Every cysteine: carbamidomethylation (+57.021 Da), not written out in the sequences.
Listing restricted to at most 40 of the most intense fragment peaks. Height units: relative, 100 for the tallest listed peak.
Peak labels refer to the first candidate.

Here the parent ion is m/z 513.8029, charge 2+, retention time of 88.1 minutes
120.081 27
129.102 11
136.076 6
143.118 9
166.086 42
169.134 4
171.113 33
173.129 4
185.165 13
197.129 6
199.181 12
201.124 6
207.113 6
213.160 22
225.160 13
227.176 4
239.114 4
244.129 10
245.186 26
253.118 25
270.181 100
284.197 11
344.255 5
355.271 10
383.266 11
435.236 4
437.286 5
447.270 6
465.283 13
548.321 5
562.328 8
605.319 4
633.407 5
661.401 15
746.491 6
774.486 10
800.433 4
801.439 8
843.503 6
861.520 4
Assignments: y1 (166.086); y2 (253.118); y7 (800.433); b2 (227.176); b4 (465.283); b6 (661.401); b7 (774.486); b8 (861.520); b4-18 (447.270); b8-18 (843.503); a2 (199.181); a4 (437.286); a6 (633.407); a7 (746.491); int. THPV (435.236); F immonium (120.081)
Proposed sequence: LLTHPVLSF
How sure: 0.99
Modified residues: none
Molecular formula: C50H79N11O12
Bonds covered: 5 of 8
Taxon: Homo sapiens
Order not shown by the fragments: T3-H4, P5-V6

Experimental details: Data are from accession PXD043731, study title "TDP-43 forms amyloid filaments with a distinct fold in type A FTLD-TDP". The sample analysed here came from Homo sapiens. Cleaved with chymotrypsin. Instrument used: Orbitrap Eclipse. Fragmentation used: HCD.